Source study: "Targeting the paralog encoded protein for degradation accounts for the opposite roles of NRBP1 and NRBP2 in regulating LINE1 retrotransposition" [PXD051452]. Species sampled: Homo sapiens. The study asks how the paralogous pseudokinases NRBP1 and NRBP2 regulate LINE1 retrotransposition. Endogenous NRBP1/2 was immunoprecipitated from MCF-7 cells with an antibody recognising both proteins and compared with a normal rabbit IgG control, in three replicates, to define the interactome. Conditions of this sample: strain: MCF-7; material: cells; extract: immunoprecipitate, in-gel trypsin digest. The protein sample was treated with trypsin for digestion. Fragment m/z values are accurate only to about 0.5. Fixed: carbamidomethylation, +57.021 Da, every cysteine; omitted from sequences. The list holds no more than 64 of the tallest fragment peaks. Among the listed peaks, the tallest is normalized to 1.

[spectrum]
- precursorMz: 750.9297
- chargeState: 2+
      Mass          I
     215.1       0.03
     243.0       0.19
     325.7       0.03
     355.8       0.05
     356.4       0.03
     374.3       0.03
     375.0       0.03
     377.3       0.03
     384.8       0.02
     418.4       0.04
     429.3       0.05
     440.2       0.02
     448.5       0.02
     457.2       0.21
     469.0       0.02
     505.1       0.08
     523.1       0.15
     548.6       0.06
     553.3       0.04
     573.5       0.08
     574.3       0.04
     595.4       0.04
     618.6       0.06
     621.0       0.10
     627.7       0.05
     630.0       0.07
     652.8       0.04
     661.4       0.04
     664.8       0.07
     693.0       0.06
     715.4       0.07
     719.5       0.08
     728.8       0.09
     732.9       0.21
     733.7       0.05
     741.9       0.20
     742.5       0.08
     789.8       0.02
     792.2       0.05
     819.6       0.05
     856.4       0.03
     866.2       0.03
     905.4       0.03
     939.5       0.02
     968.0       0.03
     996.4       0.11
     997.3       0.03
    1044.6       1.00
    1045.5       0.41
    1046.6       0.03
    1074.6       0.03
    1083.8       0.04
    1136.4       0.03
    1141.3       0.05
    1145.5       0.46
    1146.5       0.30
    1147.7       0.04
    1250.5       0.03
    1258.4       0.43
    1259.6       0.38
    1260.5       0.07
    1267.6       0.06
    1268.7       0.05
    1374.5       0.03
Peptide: VE[Methyl]ITPESILSALSK (0.90)
Molecular formula: C67H117N15O23; Calculated monoisotopic mass: 1499.8447 Da; Explained intensity: 62%; Backbone bonds with an ion: 5 of 13; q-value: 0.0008; Measured neutral mass: 1499.845 Da; Residues the ladder does not order: V1-E2, P5-L9, S10-L12, S13-K14
Peak assignments:
- 215.1: a2+
- 243.0: b2+
- 429.3: a4+
- 440.2: b4-NH3+
- 457.2: b4+
- 505.1: y5+
- 523.1: y10++
- 573.5: y11++
- 621.0: y12-H2O++
- 741.9: precursor-H2O++
- 996.4: b9+
- 997.3: b9+ iso1
- 1044.6: y10+
- 1045.5: y10+ iso1
- 1136.4: b11-H2O+
- 1145.5: y11+
- 1146.5: y11+ iso1
- 1258.4: y12+
- 1267.6: b12+
- 1268.7: b12+ iso1